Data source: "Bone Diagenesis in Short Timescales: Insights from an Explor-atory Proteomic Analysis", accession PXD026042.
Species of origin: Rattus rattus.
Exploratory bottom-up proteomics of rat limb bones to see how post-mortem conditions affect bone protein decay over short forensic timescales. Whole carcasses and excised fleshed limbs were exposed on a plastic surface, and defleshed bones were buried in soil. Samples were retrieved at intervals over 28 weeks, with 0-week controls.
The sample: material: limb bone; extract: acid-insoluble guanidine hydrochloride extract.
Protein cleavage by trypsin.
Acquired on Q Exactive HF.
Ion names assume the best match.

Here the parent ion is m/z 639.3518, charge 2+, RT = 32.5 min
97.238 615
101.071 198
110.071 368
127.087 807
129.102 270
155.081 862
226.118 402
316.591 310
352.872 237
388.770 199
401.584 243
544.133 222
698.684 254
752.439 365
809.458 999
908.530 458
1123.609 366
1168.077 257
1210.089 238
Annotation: 752.44 y8+ | 809.46 y9+ +G | 908.53 y10+ +V | 1123.61 y13+ +AGS | 155.08 b2+ +GP | 226.12 b3+ +A | 127.09 a2+
Shortlist:
1. GPAGSVGPVGAVGPR [0.90]
Molecular formula: C55H92N18O17
Calculated mass: 1276.6888 Da
Error: +0.2 ppm
Share of listed intensity explained: 56%
Cleavages seen: 5 of 14
Measured neutral mass: 1276.689 Da
Specificity: one end was not made by the enzyme
Stretches of unproven order: G1-P2, G4-S5, P8-R15